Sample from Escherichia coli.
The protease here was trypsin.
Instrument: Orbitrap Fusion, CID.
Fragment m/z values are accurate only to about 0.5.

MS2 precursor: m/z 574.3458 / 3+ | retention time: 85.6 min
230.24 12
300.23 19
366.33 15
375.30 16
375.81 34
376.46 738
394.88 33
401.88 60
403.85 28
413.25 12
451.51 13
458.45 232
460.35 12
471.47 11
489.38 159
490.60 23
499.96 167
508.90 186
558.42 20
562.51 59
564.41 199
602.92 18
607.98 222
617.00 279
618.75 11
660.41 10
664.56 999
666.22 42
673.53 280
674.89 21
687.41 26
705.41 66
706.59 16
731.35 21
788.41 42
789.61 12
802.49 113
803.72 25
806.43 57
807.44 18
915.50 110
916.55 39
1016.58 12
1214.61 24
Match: [+229.1629]-ESTLAAITESLK[+229.1629]
Certainty: almost certain, 99%
Precursor error: +7.6 ppm
Organism: Escherichia coli
Stretches of unproven order: E1-A5, E9-S10
Annotated peaks: 376.46 = y1, 401.88 = b6++, 403.85 = y5++, 458.45 = b7++, 489.38 = y2, 499.96 = b8-H2O++, 508.90 = b8++, 558.42 = y3-H2O, 564.41 = b9-H2O++, 607.98 = b10-H2O++, 617.00 = b10++, 664.56 = b11-H2O++, 673.53 = b11++, 687.41 = y4-H2O, 705.41 = y4, 706.59 = y4 M+1, 731.35 = b5, 788.41 = y5-H2O, 789.61 = y5-H2O M+1, 802.49 = b6, 806.43 = y5, 807.44 = y5 M+1, 915.50 = b7, 916.55 = b7 M+1, 1016.58 = b8, 1214.61 = b10-H2O